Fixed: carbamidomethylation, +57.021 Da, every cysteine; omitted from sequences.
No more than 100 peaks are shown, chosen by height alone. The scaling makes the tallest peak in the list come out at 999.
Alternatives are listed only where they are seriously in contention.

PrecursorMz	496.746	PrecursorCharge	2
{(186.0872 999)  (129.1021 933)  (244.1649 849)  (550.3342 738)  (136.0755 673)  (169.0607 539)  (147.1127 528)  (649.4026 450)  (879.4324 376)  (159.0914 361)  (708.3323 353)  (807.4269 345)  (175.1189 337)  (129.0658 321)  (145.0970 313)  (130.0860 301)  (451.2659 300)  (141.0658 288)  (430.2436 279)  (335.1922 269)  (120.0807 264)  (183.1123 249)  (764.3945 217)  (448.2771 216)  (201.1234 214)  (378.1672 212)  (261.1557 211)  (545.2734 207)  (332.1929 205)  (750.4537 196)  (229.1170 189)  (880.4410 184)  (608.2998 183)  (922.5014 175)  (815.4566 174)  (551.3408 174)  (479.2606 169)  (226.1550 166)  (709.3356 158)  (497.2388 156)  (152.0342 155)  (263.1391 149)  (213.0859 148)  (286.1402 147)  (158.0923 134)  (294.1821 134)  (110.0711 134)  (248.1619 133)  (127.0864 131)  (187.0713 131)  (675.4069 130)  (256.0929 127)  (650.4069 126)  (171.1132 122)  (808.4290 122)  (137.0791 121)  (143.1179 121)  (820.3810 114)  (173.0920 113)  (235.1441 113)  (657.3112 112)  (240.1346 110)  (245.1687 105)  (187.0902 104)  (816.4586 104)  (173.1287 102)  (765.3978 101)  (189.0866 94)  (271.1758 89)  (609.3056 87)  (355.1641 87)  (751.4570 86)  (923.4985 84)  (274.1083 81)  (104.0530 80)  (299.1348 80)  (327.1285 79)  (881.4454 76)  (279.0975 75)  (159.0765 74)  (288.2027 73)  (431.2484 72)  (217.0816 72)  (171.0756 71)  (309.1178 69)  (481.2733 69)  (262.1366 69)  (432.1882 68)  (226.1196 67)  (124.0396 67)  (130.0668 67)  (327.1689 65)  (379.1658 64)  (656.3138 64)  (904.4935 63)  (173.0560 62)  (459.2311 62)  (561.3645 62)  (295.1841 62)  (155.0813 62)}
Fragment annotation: 147.1127: y1 +K, 244.1649: y2 +P, 430.2436: y3 +W, 545.2734: y4 +D, 708.3323: y5 +Y, 186.0872: b2 +GQ, 129.1021: y1-H2O, 130.0860: y1-NH3, 226.1550: y2-H2O, 459.2311: y7-H2O²⁺, 169.0607: b2-NH3, 158.0923: a2, 378.1672: internal VYD, 136.0755: imm. Y, 159.0914: imm. W, 137.0791: imm. Y iso1, 187.0902: b2 iso1, 245.1687: y2 iso1, 431.2484: y3 iso1, 709.3356: y5 iso1
ID: GQVYDWPK (0.99)
Modified residues: none | Elemental formula: C47H65N11O13 | Intensity explained: 37% | Bond coverage: 6 of 7 | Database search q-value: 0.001 | Taxon: Cupriavidus metallidurans | Order not fixed by the main ion series: G1-Q2
Probably co-isolated: IDGVEFAGGK, charge 2, m/z 496.76; its peaks: 229.1170: b2, 261.1557: y3, 286.1402: b3, 332.1929: y4, 479.2606: y5, 608.2998: y6, 764.3945: y8

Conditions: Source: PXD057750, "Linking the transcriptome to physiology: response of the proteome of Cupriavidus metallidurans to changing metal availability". The sample comes from Cupriavidus metallidurans CH34. Sample details: medium: Tris-buffered mineral salt medium with sodium gluconate. Digested with trypsin. The instrument was Orbitrap Exploris 480, and the fragmentation method was HCD.